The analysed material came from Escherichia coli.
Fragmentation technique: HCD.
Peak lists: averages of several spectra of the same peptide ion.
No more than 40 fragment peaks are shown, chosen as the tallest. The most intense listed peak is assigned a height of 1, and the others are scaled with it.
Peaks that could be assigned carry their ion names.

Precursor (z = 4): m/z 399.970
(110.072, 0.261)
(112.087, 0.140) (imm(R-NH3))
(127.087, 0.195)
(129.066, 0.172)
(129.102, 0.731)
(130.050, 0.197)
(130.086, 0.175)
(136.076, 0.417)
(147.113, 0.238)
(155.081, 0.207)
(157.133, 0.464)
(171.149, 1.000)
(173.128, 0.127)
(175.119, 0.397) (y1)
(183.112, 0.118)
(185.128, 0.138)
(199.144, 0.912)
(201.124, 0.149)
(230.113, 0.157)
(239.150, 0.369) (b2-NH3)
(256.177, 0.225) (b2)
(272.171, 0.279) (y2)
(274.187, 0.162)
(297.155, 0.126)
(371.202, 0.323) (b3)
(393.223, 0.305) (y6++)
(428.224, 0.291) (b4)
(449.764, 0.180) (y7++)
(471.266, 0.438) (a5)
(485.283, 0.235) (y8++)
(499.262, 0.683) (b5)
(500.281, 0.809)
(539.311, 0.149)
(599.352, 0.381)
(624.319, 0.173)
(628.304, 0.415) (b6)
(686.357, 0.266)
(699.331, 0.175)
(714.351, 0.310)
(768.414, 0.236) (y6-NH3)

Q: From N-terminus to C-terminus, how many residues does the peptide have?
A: Residues: 14.

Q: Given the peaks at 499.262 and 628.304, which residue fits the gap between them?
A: A gap of 129.042 fits glutamate (E), residue mass 129.043.

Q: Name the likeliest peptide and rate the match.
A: VRN[Deamidated]GAEAITQQRPR
Conf.: 0.99